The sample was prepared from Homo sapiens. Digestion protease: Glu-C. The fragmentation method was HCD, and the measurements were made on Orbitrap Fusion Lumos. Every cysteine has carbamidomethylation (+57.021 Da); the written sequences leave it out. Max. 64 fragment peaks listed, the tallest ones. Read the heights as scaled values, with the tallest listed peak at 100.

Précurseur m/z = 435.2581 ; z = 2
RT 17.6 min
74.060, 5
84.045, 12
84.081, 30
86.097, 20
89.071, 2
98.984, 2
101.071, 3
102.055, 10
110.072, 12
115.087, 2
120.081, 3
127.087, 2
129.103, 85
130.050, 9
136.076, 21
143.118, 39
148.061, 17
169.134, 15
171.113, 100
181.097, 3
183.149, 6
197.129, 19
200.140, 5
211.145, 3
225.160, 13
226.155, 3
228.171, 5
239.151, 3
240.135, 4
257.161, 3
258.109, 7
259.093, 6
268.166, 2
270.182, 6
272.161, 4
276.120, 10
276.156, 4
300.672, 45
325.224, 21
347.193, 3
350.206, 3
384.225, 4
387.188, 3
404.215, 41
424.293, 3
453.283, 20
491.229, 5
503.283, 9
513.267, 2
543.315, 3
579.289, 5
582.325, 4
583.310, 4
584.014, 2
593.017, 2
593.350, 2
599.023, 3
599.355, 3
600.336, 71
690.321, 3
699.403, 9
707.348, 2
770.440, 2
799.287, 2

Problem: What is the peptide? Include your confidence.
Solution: VAVPVKQE (confident, 99%)

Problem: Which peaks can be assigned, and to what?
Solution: immonium E-H2O 84.045 | immonium K-NH3 84.081 | immonium Q 101.071 | immonium E 102.055 | y1-H2O 130.050 | a2 143.118 | y1 148.061 | VP-CO internal 169.134 | b2 171.113 | VP internal 197.129 | VK internal 228.171 | KQ internal 257.161 | y2-H2O 258.109 | y2-NH3 259.093 | AVP internal 268.166 | b3 270.182 | y2 276.120 | y5^2 300.672 | PVK internal 325.224 | y6^2 350.206 | y3-NH3 387.188 | y3 404.215 | VPVK internal 424.293 | PVKQ internal 453.283 | y4 503.283 | y5-H2O 582.325 | y5-NH3 583.310 | y5 600.336 | y6 699.403 | y7 770.440